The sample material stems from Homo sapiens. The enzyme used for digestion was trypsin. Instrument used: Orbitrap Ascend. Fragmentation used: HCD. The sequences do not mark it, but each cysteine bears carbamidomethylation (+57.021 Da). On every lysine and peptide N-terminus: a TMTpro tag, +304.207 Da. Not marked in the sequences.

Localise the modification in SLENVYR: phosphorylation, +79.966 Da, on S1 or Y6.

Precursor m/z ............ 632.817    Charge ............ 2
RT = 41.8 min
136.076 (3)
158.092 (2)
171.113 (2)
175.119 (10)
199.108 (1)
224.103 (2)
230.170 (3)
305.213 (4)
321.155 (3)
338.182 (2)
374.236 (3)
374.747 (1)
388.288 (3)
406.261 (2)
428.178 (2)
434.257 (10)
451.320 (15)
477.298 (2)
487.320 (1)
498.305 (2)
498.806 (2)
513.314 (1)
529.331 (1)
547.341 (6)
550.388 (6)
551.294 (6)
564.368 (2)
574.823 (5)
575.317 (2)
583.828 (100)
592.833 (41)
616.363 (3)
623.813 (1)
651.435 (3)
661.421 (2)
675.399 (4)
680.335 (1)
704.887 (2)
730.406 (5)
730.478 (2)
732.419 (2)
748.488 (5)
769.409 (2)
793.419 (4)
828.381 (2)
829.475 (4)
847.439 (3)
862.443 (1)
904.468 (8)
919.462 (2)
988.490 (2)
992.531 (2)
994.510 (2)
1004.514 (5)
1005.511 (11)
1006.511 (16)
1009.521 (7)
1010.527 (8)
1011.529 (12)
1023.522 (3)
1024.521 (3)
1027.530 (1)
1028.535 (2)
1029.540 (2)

Judged by y2 at 338.182, y4 at 551.294 and y6 at 793.419, the fit is to S1 and not to Y6. Modified at S1: S[+79.9663]LENVYR.

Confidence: 99%
Annotated peaks: y1 +R (175.119), y2 +Y (338.182), y4 +NV (551.294), y5 +E (680.335), y6 +L (793.419), b4 (828.381), y1-NH3 (158.092), y2-NH3 (321.155), b2-H3PO4 (487.320), b3-H3PO4 (616.363), b4-H3PO4 (730.406), b5-H3PO4 (829.475), b6-H3PO4 (992.531), parent-H3PO4++ (583.828), parent-H2O++ (623.813), imm Y (136.076), whole tag (305.213)